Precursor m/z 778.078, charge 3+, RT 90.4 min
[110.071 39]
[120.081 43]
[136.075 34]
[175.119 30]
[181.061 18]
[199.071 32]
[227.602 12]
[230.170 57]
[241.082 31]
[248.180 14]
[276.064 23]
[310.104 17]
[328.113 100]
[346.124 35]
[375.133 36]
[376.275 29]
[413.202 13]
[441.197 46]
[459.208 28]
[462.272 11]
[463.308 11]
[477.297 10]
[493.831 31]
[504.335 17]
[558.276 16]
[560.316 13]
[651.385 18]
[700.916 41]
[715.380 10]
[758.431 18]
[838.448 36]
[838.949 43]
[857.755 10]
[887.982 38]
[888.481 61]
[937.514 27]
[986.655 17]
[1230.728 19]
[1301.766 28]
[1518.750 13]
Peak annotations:
175.12 y(1) +R
986.66 y(6)
493.83 y(6)^2
1230.73 y(8) +ED
1301.77 y(9) +A
651.39 y(9)^2
700.92 y(10)^2 +V
758.43 y(11)^2 +D
838.45 y(12)^2 +C(+57.02)
887.98 y(13)^2 +V
937.51 y(14)^2 +V
346.12 b(3) +(+42.01)-SES
459.21 b(4) +L
558.28 b(5) +V
241.08 b(2)-H2O
328.11 b(3)-H2O
441.20 b(4)-H2O
276.06 int(C(+57.02)D)
375.13 int(VC(+57.02)D)
230.17 intact tag
838.95 y(12)^2 13C
888.48 y(13)^2 13C
Sequences that fit:
1. (+42.01)-SESLVVC(+57.02)DVAEDLVEK(+229.16)LR (confident, 99%)
PTMs: acetylation on the N-terminus, carbamidomethylation on C7 and a TMT 6/10/11-plex tag on K16 | Formula: C97[13C]4H171N24[15N]O35S | Calculated monoisotopic mass: 2331.2195 Da | Intensity explained: 69% | Backbone bonds with an ion: 10 of 17 | Species: Mus musculus | Observed mass: 2331.212 Da | Order not shown by the fragments: S1-S3, E11-D12, L13-L17

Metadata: The material is from Mus musculus. Sample conditions: strain: C57BL/6N; sex: male and female mixed in TMT set. Protease used: trypsin. The instrument was Orbitrap Exploris 240, and the fragmentation method was HCD.